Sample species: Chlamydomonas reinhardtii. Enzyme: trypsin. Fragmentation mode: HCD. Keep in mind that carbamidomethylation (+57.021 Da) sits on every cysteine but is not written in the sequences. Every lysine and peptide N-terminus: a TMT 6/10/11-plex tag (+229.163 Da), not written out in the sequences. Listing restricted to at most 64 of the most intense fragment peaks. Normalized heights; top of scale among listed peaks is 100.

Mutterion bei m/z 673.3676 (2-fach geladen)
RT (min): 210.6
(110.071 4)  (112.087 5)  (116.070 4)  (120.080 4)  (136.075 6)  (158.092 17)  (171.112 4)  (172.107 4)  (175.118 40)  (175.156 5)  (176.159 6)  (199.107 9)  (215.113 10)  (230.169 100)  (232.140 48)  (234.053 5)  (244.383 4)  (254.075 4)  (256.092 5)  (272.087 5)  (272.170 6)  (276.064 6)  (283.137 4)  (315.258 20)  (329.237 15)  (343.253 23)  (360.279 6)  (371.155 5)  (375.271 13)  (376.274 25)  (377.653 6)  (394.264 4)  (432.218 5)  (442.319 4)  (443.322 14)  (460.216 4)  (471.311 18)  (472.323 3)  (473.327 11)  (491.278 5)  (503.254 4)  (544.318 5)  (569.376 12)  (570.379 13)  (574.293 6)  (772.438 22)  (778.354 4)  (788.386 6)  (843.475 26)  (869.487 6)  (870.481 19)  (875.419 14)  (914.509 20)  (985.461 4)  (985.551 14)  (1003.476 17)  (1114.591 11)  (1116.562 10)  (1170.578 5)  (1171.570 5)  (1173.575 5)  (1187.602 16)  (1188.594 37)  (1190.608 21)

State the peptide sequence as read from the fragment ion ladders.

Precursor m/z 673.3676 at 2+ works out to 1344.721 Da neutral mass.

y series, read from the C-terminus, starting from water plus a proton (19.018):
y1 175.118: +156.100 = R
y2 232.140: +57.022 = G
y4 432.218: +200.078 = a mass that would fit A + E
y5 503.254: +71.036 = A
y6 574.293: +71.039 = A
y8 788.386: +214.093 = a mass that would fit D + V
y9 875.419: +87.033 = S
y10 1003.476: +128.057 = Q
MH+ - last y ion: 342.25 = L/I with the terminal +229.16

The b ions, taken from the N-terminus, build up from a proton (1.007):
b1 343.253: +342.246 = L/I with the terminal +229.16
b2 471.311: +128.058 = Q
b(n) 772.438: +301.127 = a stretch that the mass alone does not identify
b(n) 843.475: +71.037 = A
b(n) 914.509: +71.034 = A
b(n) 985.551: +71.042 = A
b(n) 1114.591: +129.040 = E
End of the b ladder to MH+ - H2O: 213.13 = a mass that would fit G + R, or N + V

These singly charged ions give only part of the sequence: LQS{214.093}AAAEGR. Mass does not tell L from I, so L stands for either.

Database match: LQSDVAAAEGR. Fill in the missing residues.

DV weighs 214.095, for the gap of 214.093.
Total: 1344.720 Da calculated, 1344.721 Da from the precursor.

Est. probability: 0.99
Peak identities:
mz,ion
112.087,immonium R-NH3
158.092,y1-NH3+
171.112,int(VA)
175.118,y1+
215.113,y2-NH3+
230.169,tag ion
232.140,y2+
315.258,a1+
343.253,b1+
432.218,y4+
471.311,b2+
503.254,y5+
574.293,y6+
772.438,b5+
788.386,y8+
843.475,b6+
875.419,y9+
914.509,b7+
985.461,y10-H2O+
985.551,b8+
1003.476,y10+
1114.591,b9+